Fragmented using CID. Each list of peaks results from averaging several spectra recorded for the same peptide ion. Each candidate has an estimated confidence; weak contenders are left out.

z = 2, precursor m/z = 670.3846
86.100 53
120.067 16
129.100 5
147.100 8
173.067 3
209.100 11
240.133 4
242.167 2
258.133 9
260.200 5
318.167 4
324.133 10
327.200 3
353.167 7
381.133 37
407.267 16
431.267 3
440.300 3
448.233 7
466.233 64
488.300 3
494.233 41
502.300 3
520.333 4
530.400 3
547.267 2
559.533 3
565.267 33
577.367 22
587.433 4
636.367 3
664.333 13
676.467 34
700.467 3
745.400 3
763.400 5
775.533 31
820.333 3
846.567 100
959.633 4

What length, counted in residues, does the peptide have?
Number of residues: 13.

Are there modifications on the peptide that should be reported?
Yes. Reportable: cyclisation to pyroglutamate on Q1.

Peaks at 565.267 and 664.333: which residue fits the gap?
Gap of 99.066 observed, consistent with residue mass 99.068 for valine (V).

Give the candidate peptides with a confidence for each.
#1 Q[-17.0265]PDGIAVVGIFLK - 99%

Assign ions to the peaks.
  129.100 y1-H2O
  209.100 b2
  260.200 y2
  327.200 internal AVVG
  381.133 b4
  407.267 y3
  431.267 internal GIFL
  466.233 a5
  494.233 b5
  520.333 y4
  547.267 b6-H2O
  565.267 b6
  577.367 y5
  664.333 b7
  745.400 b8-H2O
  763.400 b8
  775.533 y7
  846.567 y8
  959.633 y9

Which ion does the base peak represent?
Peak m/z 846.567 -> y8: the last 8 residues (AVVGIFLK), charge 1+.